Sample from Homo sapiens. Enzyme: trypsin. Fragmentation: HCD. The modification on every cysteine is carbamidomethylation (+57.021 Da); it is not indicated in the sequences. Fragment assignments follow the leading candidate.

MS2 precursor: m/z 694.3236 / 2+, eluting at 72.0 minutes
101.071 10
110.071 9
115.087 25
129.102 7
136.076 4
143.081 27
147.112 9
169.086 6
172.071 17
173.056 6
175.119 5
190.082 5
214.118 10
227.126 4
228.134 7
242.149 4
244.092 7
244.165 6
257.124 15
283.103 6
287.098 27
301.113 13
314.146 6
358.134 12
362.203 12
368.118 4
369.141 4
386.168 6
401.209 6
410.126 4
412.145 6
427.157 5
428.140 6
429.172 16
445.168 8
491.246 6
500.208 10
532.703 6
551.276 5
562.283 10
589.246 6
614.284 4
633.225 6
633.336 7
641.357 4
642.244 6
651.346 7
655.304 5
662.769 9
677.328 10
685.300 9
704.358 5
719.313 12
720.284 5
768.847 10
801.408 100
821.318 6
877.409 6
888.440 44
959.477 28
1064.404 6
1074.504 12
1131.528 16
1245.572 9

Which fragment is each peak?
  147.11 y1 +K
  362.20 y4 +SGA
  491.25 y5 +E
  562.28 y6 +A
  704.36 y8 +AA
  801.41 y9 +P
  401.21 y9^2+
  888.44 y10 +S
  959.48 y11 +A
  1074.50 y12 +D
  1131.53 y13 +G
  1245.57 y14 +N
  143.08 b1 +[+43.0058]-V
  257.12 b2 +N
  314.15 b3 +G
  429.17 b4 +D
  500.21 b5 +A
  129.10 y1-18
  614.28 y14-18^2+
  412.15 b4-17
  115.09 a1
  172.07 NG internal
  173.06 GD internal
  214.12 AAA internal
  244.09 GDA internal
  287.10 NGD internal
  358.13 NGDA internal

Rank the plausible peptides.
1. [+43.0058]-VNGDASPAAAESGAK	0.99

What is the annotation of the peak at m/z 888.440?
The annotation at m/z 888.440 is y10, which stands for the last 10 residues (SPAAAESGAK), charge 1+.